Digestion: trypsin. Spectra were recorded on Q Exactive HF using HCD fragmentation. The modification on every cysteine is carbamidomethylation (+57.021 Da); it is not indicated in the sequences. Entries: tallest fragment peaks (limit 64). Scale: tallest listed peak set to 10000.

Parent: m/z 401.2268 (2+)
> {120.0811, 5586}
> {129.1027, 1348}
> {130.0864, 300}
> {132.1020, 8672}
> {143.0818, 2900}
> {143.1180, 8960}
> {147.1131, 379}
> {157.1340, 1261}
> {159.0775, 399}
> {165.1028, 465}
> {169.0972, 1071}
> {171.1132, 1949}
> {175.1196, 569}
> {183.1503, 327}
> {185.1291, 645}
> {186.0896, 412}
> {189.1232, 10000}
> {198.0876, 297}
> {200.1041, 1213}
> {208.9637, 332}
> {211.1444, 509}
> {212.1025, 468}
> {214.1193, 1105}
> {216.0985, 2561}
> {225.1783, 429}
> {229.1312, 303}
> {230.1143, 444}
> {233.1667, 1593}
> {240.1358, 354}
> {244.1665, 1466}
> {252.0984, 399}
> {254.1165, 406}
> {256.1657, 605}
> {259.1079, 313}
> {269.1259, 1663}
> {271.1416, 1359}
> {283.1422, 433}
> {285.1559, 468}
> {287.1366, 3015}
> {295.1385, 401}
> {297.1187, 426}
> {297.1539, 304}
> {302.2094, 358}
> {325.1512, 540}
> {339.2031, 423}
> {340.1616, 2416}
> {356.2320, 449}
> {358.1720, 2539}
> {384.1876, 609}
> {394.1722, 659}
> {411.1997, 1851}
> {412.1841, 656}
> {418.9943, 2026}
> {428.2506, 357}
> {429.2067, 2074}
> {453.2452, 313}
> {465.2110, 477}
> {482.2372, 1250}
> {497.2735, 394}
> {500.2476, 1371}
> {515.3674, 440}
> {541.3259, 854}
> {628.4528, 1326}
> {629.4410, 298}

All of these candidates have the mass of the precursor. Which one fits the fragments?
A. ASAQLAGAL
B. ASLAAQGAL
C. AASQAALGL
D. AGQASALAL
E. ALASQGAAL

(C)

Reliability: almost certain
Identified fragments:
132.1020 → y1
143.0818 → b2
171.1132 → y2-H2O
189.1232 → y2
212.1025 → b3-H2O
230.1143 → b3
256.1657 → int(AAL)
269.1259 → int(ASQ-H2O)
271.1416 → int(QAA)
287.1366 → int(ASQ)
302.2094 → y3
340.1616 → b4-H2O
358.1720 → b4
411.1997 → b5-H2O
412.1841 → b5-NH3
429.2067 → b5
482.2372 → b6-H2O
500.2476 → b6